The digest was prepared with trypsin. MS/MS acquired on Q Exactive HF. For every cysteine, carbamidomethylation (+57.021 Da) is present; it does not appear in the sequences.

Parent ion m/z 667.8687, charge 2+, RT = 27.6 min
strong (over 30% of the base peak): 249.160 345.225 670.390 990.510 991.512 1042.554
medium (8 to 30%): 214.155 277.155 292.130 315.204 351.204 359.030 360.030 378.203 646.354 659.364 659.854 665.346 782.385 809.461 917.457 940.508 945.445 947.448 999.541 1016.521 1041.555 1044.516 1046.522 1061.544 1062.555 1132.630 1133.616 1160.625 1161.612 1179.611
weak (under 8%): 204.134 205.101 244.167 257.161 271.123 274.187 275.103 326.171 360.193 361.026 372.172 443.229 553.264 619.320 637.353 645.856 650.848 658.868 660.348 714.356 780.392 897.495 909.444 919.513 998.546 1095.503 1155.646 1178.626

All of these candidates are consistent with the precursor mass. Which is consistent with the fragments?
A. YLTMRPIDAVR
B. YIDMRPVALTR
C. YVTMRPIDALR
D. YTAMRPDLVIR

Choice A (YLTMRPIDAVR). For the b and y ions, the match counts are 9 for A, 2 for B, 2 for C and 1 for D.

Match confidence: 99%
Marked peaks: 345.225: y3; 991.512: b8 isotope; 990.510: b8; 670.390: y6; 249.160: a2; 1042.554: y9-NH3 isotope; 1041.555: y9-NH3; 277.155: b2; 1044.516: b9-NH3; 1062.555: b9 isotope; 1061.544: b9; 665.346: b5; 940.508: y8-NH3; 1160.625: b10; 809.461: y7-NH3; 378.203: b3; 360.193: b3-H2O; 658.868: precursor-H2O++; 257.161: y2-NH3; 637.353: a5; 443.229: y4-NH3; 274.187: y2; 326.171: internal PID